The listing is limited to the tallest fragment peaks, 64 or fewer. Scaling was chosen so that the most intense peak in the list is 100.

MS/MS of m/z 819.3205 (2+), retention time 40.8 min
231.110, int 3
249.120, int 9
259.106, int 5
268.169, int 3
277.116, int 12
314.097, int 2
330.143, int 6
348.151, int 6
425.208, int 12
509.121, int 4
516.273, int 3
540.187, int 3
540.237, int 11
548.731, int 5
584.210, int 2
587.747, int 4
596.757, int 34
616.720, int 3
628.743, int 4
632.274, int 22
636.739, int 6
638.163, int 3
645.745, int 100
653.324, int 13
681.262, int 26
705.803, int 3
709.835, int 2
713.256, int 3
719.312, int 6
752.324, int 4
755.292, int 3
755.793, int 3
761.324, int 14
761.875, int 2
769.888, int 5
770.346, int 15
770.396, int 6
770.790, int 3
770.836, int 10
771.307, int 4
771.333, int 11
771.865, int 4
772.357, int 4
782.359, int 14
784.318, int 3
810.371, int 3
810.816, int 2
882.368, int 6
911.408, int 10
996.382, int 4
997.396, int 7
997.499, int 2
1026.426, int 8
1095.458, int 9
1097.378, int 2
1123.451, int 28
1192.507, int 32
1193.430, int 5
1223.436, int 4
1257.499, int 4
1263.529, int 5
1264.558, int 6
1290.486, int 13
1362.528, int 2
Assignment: EFAPS[Phospho]DEELDSYR
Confidence in the match: 0.99
Close rivals: none in contention
Modifications: phosphorylation on S5 | Chemical formula: C67H97N16O30P | Intensity explained: 67% | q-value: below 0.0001 | From protein: Sperm-associated antigen 7 (SPAG7, O75391) | Measured neutral mass: 1636.626 Da | Order not fixed by the main ion series: E1-F2, S11-R13
Ion assignments:
- y3, 425.208
- y4, 540.237
- y5, 653.324
- y6, 782.359
- y7, 911.408
- y8, 1026.426
- y9, 1193.430
- y10, 1290.486
- y10++, 645.745
- y11++, 681.262
- b2, 277.116
- b3, 348.151
- y9-H3PO4, 1095.458
- y10-H3PO4, 1192.507
- y10-H3PO4++, 596.757
- y10-H2O++, 636.739
- y11-H3PO4, 1263.529
- y11-H3PO4++, 632.274
- y12-H3PO4++, 705.803
- b2-H2O, 259.106
- b3-H2O, 330.143
- a2, 249.120
- parent-H3PO4++, 770.346
- parent-NH3++, 810.816
- internal PS[Phospho]DE, 509.121
- internal PS[Phospho]DEE, 638.163

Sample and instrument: The sample originates from Homo sapiens. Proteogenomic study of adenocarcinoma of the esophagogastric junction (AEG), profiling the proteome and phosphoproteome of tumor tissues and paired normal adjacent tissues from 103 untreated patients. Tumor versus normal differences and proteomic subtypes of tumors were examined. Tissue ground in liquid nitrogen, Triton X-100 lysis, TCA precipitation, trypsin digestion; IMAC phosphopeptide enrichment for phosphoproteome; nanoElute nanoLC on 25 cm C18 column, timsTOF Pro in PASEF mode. For digestion, trypsin was used.